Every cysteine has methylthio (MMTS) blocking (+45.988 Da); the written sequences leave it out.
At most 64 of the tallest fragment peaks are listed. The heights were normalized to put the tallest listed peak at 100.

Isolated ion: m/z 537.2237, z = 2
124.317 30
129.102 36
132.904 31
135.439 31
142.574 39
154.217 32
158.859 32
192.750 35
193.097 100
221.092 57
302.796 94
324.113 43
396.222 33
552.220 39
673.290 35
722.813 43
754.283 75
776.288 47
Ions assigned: 324.11 is y2 +CR | 552.22 is y4 +ID | 754.28 is y6 +SD | 221.09 is b2 +GY | 193.10 is a2
What it could be:
#1 GYVSDIDCR (very high)
Elemental formula: C43H68N12O16S2 | Calculated mass: 1072.4318 Da | Precursor mass error: +1.0 ppm | Matched intensity: 38% | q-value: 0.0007 | Protein: Glutamate--cysteine ligase catalytic subunit (GCLC, P48506) | Protein positions: 288-296 | Organism: Homo sapiens

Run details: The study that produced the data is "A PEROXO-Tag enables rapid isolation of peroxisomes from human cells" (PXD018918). organism=Homo sapiens. The study introduces a peroxisome-targeted 3XHA epitope tag (PEROXO-Tag) and an anti-HA immunoprecipitation workflow for rapid isolation of peroxisomes from HEK293T cells, characterised by proteomics. Recorded for this sample: strain: HEK293T; material: whole-cell lysate; extract: none (whole-cell digest); pool: Control-PEROXO and HA-PEROXO cells combined, high pH fractionated. Enzyme used for proteolysis: trypsin. Instrument for these spectra: Q Exactive HF-X.